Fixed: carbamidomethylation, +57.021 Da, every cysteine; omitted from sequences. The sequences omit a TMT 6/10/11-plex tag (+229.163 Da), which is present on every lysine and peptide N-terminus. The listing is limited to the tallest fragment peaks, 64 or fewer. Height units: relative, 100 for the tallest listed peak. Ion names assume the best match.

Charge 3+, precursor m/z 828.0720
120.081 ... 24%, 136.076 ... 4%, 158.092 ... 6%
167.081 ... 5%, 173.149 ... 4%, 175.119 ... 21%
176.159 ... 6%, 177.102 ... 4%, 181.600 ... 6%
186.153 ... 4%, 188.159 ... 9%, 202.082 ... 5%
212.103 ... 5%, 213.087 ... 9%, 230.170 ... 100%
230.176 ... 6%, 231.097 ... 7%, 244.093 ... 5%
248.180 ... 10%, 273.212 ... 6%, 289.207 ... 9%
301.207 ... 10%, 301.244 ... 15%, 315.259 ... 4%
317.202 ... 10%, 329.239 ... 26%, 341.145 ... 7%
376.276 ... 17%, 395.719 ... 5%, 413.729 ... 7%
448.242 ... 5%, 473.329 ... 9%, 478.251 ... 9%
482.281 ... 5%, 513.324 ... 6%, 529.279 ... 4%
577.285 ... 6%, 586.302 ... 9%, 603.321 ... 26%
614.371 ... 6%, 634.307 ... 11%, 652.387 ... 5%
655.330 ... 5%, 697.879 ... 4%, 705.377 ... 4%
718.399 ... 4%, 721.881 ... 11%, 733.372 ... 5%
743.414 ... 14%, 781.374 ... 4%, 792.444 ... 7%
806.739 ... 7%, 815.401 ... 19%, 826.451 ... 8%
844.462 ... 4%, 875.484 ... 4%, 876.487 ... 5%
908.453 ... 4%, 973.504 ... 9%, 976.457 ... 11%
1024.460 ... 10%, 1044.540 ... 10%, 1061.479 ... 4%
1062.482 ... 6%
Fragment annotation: {"175.119": "y1", "603.321": "y5", "815.401": "y7", "317.202": "b1", "448.242": "b2", "577.285": "b3", "634.307": "b4", "781.374": "b5", "1024.460": "b7", "158.092": "y1-NH3", "289.207": "a1", "806.739": "prec-CH4SO 3+", "341.145": "int PDQ", "120.081": "imm(F)", "230.170": "intact tag"}
Possible sequences:
- SMEGFQDLLNM(ox)RPDQSNVR [near certain, 99%]
Modifications: oxidation on M11
Calculated monoisotopic mass: 2481.1943 Da
Matched intensity: 43%
Backbone bonds with an ion: 9 of 18
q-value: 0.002
Measured neutral mass: 2481.194 Da

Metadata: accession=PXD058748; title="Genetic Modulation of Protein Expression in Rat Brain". Material from Rattus norvegicus was analysed. Sample conditions: material: whole brain. Digestion: trypsin. Data were collected with HCD fragmentation on Orbitrap Fusion.